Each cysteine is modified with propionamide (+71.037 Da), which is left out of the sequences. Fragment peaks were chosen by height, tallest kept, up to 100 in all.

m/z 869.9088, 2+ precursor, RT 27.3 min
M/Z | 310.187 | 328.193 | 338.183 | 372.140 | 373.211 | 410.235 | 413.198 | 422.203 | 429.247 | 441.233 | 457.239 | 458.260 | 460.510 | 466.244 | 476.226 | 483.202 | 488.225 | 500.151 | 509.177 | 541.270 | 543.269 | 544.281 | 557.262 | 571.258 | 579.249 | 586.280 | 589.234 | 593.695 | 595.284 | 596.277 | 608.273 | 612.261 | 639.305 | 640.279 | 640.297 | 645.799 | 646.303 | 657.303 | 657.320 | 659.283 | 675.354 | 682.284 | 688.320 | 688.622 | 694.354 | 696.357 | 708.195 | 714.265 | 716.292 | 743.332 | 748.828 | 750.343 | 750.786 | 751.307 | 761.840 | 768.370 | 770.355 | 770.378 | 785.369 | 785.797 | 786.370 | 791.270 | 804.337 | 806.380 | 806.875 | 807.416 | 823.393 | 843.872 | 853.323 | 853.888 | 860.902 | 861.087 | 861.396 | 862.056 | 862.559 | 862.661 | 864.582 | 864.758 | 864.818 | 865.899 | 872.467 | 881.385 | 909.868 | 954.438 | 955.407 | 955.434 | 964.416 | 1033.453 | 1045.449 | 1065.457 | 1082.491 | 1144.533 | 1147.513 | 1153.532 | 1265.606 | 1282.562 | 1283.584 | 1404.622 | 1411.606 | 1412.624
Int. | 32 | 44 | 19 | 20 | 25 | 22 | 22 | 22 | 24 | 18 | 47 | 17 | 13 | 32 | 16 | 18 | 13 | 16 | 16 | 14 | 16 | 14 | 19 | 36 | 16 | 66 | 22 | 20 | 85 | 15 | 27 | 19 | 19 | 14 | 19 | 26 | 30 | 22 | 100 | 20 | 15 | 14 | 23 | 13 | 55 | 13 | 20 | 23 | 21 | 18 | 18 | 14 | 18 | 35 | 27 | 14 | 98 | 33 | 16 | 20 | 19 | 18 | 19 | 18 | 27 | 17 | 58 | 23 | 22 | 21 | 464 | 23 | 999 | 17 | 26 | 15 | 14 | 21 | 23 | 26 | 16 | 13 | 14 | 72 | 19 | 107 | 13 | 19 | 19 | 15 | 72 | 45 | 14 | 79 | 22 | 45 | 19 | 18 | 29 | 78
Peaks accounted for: {"y2": 338.18, "y3": 466.24, "y4": 595.28, "y5": 694.35, "y6": 823.39, "y7": 954.44, "y8": 1082.49, "y9": 1153.53, "y10": 1282.56, "y11": 1411.61, "y12++": 770.36, "b3": 328.19, "b4": 457.24, "b5": 586.28, "b6": 657.32, "b7": 785.37, "b9": 1045.45, "b10": 1144.53, "y6-NH3": 806.38, "y8-NH3": 1065.46, "y12-NH3++": 761.84, "b3-H2O": 310.19, "b6-H2O": 639.31, "b6-NH3": 640.30, "a4": 429.25, "precursor-H2O++": 860.90, "precursor-NH3++": 861.40}
Top hit: QAKEEAQMEVEQYR (very high)
PTMs: none | Elemental formula: C72H115N21O27S | Precursor error: +2.2 ppm | Share of listed intensity explained: 62% | Bonds covered: 11 of 13 | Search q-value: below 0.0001 | Source protein: V-type proton ATPase subunit G 2 (ATP6V1G2, O95670) | Location: 35-48 | Protein's organism: Homo sapiens | Stretches of unproven order: Q1-A2, Y13-R14

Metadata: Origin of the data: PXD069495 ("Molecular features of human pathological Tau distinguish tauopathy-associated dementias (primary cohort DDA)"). Biological source: Homo sapiens. Sample details: material: cerebral cortex; clinical group: chronic traumatic encephalopathy; extract: sarkosyl-insoluble fraction. Proteins were subjected to digestion with trypsin. Acquired on timsTOF Pro.